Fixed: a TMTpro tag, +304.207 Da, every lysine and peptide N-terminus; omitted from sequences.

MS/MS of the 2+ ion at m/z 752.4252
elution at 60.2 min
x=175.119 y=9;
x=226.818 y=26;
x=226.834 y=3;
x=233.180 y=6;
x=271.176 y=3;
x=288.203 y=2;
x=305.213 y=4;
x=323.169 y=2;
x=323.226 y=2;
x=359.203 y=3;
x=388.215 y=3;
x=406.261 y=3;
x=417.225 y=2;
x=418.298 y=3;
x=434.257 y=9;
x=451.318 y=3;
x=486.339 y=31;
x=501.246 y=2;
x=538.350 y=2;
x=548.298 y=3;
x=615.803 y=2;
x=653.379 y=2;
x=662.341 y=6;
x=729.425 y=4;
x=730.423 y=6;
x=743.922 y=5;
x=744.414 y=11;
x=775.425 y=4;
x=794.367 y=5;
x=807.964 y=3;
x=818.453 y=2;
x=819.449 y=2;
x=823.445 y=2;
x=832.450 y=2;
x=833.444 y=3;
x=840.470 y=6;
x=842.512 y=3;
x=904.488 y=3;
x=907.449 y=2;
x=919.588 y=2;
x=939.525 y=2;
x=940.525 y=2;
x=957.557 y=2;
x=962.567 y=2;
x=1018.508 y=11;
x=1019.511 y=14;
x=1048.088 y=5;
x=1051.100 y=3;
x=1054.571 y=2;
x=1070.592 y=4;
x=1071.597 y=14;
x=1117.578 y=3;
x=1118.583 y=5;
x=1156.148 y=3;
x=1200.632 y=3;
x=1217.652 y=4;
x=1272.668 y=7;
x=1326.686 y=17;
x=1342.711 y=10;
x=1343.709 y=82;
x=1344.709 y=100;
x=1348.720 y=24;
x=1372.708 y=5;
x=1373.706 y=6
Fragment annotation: y1 +R = 175.119 | y2 +L = 288.203 | y4 +VV = 486.339 | y7 +GAD = 729.425 | y8 +L = 842.512 | y10 +NN = 1070.592 | b1 +E = 434.257 | b2 +N = 548.298 | b3 +N = 662.341 | b4 +L = 775.425 | b5 +G = 832.450 | b7 +AD = 1018.508 | b8 +V = 1117.578 | y2-NH3 = 271.176 | y9-NH3 = 939.525 | a1 = 406.261 | whole tag = 305.213 | y9-NH3 isotope = 940.525 | b7 isotope = 1019.511
Likeliest peptide: ENNLGADVVLR
Confidence in the match: 99%
PTMs: only the fixed ones
Chemical formula: C58[13C]7H111N17[15N]2O21
Precursor mass error: -1.3 ppm
Cleavages seen: 9 of 10
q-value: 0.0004
Observed mass: 1502.836 Da
Order not fixed by the main ion series: A6-D7

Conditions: The protease used was trypsin. Mass spectrometer used: Orbitrap Fusion Lumos.